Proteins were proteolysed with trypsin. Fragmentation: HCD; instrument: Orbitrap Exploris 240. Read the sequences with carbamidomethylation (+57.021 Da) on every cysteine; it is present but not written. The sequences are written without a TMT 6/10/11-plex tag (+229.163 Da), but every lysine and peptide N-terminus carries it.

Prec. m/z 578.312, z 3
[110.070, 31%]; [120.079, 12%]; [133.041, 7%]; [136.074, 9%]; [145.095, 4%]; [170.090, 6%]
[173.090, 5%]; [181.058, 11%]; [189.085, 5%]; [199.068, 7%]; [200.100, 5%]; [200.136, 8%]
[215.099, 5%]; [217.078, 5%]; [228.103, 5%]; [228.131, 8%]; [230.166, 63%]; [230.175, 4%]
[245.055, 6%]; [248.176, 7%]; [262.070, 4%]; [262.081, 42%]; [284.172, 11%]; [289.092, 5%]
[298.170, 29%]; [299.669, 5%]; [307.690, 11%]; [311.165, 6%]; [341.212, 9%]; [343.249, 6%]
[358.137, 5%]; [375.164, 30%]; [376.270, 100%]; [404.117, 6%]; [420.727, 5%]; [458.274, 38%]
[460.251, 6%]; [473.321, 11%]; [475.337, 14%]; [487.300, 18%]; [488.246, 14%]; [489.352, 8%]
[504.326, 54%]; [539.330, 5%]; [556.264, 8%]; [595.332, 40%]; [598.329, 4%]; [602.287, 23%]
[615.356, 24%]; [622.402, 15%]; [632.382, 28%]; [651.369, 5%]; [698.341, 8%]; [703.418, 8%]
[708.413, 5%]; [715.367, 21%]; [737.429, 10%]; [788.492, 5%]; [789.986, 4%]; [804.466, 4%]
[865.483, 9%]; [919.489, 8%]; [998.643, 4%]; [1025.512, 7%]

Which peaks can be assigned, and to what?
y1 +K 376.270, y2 +V 475.337, y3 +F 622.402, y4 +D 737.429, y6 +GA 865.483, y7 +C 1025.512, b1 +L 343.249, b2 +N(deam) 458.274, b3 +H 595.332, b3++ 298.170, b4 +L 708.413, b8++ 556.264, int(CGA) 289.092, int(CGAD) 404.117, immonium H 110.070, immonium F 120.079, immonium C(cam) 133.041, tag ion 230.166

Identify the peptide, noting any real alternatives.
LN(deam)HLCGADFVK - 99%

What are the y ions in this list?
y1, y2, y3, y4, y6 and y7.